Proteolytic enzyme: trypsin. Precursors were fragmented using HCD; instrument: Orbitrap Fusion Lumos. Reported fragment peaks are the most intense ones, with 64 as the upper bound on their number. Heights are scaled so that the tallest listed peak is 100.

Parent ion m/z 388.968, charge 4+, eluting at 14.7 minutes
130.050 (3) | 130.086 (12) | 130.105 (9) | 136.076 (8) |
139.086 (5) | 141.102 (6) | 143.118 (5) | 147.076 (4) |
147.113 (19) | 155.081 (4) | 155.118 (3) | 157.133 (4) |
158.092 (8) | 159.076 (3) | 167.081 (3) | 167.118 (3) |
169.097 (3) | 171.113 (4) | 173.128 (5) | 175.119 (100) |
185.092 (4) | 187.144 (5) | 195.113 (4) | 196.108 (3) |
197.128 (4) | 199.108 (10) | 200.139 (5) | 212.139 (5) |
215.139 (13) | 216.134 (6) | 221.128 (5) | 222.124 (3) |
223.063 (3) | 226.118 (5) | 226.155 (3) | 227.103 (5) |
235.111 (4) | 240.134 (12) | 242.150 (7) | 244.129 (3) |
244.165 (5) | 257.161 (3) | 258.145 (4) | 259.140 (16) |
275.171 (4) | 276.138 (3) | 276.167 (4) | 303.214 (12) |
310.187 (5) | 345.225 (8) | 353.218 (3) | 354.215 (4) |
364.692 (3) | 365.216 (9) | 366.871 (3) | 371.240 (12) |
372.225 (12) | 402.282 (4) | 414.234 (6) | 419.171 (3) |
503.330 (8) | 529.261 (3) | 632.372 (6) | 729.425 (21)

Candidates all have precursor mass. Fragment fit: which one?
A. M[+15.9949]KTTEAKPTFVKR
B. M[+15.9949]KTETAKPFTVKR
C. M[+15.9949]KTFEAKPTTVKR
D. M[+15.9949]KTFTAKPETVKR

Answer: D
Matched b and y ions by option: 4 for A, 5 for B, 5 for C and 9 for D.

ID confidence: very high, 99%
Assigned peaks:
y1-NH3	158.092
y1	175.119
b2-CH4SO	212.139
b2	276.138
y2	303.214
y8^3	310.187
y6^2	365.216
y3	402.282
y4	503.330
y5	632.372
y6	729.425